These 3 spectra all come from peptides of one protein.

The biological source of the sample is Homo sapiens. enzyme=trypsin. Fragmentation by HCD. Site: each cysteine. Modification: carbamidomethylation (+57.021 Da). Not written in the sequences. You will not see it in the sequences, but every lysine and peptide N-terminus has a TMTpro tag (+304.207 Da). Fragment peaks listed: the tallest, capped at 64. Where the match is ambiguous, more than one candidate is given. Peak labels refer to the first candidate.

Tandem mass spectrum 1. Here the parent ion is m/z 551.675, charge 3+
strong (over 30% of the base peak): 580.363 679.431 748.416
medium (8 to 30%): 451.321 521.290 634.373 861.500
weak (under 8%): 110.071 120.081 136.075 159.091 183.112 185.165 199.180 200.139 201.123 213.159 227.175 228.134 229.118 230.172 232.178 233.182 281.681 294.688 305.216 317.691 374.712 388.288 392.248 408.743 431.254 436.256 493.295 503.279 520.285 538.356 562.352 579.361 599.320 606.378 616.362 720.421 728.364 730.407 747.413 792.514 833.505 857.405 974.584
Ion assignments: {"185.165": "internal LV-CO", "199.180": "internal LL-CO", "200.139": "internal LN-CO", "201.123": "internal VE-CO", "213.159": "internal LV", "227.175": "internal LL", "228.134": "internal LN", "229.118": "internal VE", "281.681": "y2-H2O(2+)", "305.216": "cleaved tag", "392.248": "b1", "451.321": "y1", "493.295": "a2", "503.279": "b2-H2O", "521.290": "b2", "562.352": "y2-H2O", "580.363": "y2", "606.378": "a3", "616.362": "b3-H2O", "634.373": "b3", "679.431": "y3", "720.421": "a4", "730.407": "b4-H2O", "748.416": "b4", "792.514": "y4", "833.505": "a5", "861.500": "b5", "974.584": "b6"}
Possible identities:
1. SELNLLVEK: very high

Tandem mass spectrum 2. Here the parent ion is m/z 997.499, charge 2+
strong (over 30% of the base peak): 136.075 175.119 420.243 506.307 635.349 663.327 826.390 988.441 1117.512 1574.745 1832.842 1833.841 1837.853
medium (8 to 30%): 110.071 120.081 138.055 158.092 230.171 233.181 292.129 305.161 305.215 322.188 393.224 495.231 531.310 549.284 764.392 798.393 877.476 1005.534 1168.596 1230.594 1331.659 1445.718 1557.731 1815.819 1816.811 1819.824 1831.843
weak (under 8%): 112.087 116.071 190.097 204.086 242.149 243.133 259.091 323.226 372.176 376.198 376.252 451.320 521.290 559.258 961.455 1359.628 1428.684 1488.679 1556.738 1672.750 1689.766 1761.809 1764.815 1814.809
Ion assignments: {"112.087": "immonium R-NH3", "120.081": "immonium F", "136.075": "immonium Y", "158.092": "y1-NH3", "175.119": "y1", "242.149": "internal QL", "243.133": "internal LE", "259.091": "internal EE", "292.129": "internal YQ", "305.161": "y2-NH3", "305.215": "cleaved tag", "322.188": "y2", "372.176": "internal LEE", "376.198": "y3-NH3", "393.224": "y3", "420.243": "b1", "506.307": "y4", "521.290": "a2", "549.284": "b2", "635.349": "y5", "663.327": "b3", "764.392": "y6", "798.393": "a4", "826.390": "b4", "877.476": "y7", "1005.534": "y8", "1117.512": "b6", "1168.596": "y9", "1230.594": "b7", "1331.659": "y10", "1359.628": "b8", "1428.684": "y11-NH3", "1488.679": "b9", "1556.738": "y12-H2O", "1557.731": "y12-NH3", "1574.745": "y12"}
Possible identities:
1. DENYYQLEELAFR: very high

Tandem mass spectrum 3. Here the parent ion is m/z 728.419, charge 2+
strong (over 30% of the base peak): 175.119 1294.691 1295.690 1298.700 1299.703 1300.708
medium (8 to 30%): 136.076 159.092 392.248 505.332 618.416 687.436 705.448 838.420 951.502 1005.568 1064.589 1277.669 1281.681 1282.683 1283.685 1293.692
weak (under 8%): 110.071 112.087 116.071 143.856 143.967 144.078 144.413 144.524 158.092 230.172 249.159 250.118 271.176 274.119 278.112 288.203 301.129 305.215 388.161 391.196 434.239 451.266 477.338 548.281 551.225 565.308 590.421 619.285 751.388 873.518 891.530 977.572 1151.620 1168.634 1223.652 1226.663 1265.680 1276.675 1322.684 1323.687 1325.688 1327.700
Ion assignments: {"112.087": "immonium R-NH3", "136.076": "immonium Y", "158.092": "y1-NH3", "159.092": "immonium W", "175.119": "y1", "271.176": "y2-NH3", "288.203": "y2", "305.215": "cleaved tag", "388.161": "internal SWN", "391.196": "internal NYL", "392.248": "b1", "434.239": "y3-NH3", "451.266": "y3", "477.338": "a2", "505.332": "b2", "548.281": "y4-NH3", "551.225": "internal SWNY", "565.308": "y4", "590.421": "a3", "618.416": "b3", "687.436": "b4-H2O", "705.448": "b4", "751.388": "y5", "838.420": "y6", "873.518": "b5-H2O", "891.530": "b5", "951.502": "y7", "977.572": "a6", "1005.568": "b6", "1064.589": "y8", "1168.634": "b7"}
Possible identities:
1. SLISWNYLR: very high

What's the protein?
Microtubule-actin cross-linking factor 1, isoforms 1/2/3/4/5 (MACF1, Q9UPN3).